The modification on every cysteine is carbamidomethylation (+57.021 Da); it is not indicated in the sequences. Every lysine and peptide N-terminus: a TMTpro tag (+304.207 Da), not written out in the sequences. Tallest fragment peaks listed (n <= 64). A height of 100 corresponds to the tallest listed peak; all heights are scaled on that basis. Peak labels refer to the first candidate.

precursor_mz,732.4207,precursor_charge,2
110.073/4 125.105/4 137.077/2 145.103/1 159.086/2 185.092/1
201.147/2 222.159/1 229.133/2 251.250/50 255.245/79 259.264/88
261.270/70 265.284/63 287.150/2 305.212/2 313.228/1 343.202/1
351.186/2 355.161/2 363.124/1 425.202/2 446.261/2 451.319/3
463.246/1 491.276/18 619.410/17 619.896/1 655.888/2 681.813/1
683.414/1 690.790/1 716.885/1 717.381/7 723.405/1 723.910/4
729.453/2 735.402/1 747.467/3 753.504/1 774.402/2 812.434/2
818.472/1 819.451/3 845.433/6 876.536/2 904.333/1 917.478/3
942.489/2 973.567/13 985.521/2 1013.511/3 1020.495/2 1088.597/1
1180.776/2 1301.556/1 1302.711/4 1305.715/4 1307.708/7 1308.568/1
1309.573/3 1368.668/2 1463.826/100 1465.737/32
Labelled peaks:
1463.826  precursor
491.276  b2
619.410  y3
973.567  y6
717.381  b4
845.433  b5
723.910  precursor-NH3++
747.467  y4
451.319  y1
1013.511  b7
305.212  tag ion
985.521  a7
729.453  y4-H2O
942.489  b6
723.405  precursor-H2O++
1088.597  y7
Possible peptides:
* ADPEQPAK [good, 90%]
Monoisotopic mass: 1462.8277 Da
Backbone bonds with an ion: 6 of 7
Neutral mass: 1462.827 Da

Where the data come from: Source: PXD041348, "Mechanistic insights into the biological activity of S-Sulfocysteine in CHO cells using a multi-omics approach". Derived from Cricetulus griseus. Experimental condition: run type: fraction series; strain: CHO-K1 GS; material: cells; extract: tryptic peptides, high pH reversed-phase fraction; fraction: fraction 2. Digestion protease: trypsin. Mass spectrometer: timsTOF Pro.